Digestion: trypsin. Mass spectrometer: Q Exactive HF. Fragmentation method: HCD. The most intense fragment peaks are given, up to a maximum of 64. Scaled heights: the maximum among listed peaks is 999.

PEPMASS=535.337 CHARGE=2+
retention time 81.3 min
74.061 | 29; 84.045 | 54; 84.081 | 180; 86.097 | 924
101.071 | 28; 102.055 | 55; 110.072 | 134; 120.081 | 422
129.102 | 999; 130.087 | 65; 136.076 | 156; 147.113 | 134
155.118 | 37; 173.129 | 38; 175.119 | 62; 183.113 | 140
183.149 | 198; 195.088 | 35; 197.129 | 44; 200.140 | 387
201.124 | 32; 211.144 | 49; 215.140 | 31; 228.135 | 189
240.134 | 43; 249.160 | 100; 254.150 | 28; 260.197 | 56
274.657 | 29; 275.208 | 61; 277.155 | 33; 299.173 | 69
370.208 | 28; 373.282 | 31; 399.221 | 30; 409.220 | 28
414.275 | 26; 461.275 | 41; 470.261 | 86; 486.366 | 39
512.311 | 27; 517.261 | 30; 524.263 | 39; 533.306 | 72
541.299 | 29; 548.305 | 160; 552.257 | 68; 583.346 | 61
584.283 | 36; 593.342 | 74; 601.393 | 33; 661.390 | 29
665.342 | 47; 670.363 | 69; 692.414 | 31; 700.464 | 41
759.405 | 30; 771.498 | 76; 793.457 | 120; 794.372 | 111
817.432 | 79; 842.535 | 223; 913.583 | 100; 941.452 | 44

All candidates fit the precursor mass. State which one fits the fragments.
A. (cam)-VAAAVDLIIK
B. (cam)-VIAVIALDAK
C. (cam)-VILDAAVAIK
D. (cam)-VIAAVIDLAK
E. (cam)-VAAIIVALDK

A
b and y ions matched in the spectrum: 12 for A, 2 for B, 3 for C, 2 for D and 6 for E.

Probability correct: 85%
Annotation: imm K-17 (84.081) | imm L/I (86.097) | a(1) (129.102) | y(1)-17 (130.087) | y(1) (147.113) | a(2) (200.140) | b(2) (228.135) | y(2) (260.197) | b(3) (299.173) | b(4) (370.208) | y(3) (373.282) | internal AVDL (399.221) | y(4) (486.366) | y(5) (601.393) | y(6) (700.464) | y(7) (771.498) | y(8) (842.535) | y(9) (913.583)